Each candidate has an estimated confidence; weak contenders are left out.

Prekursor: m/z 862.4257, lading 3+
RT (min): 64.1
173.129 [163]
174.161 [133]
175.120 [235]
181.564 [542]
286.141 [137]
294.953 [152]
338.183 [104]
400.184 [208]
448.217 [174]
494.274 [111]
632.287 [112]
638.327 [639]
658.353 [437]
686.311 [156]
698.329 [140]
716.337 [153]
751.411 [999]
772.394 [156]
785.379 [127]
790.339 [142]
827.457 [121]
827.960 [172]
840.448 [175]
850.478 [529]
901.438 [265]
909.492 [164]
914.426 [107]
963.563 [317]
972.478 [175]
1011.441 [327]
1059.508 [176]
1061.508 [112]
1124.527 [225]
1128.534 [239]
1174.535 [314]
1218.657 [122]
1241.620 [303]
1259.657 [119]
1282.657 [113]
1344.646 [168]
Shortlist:
1. VAFTESHLQDIK[+42.0106]DSAENPLTGDR [fairly high]
PTMs: acetylation on K12; Molecular formula: C110H173N31O41; Calculated mass: 2584.2405 Da; Mass error: +5.7 ppm; Intensity explained: 30%; Precursor neutral mass: 2584.255 Da; Residues the ladder does not order: V1-D10, P18-L19, T20-D22
Peak labels:
y1 175.120
int(SHL) 338.183
y4 448.217
y6 658.353
y7 772.394
y8 901.438
y9 972.478
y10 1059.508
b10 1128.534
y11 1174.535
b11 1241.620
y12 1344.646

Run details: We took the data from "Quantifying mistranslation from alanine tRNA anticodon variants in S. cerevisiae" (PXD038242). Material from Saccharomyces cerevisiae was analysed. Experimental condition: material: cells; medium: medium lacking leucine and uracil. For digestion, trypsin was used. Note that the data were acquired on Orbitrap Eclipse with HCD fragmentation.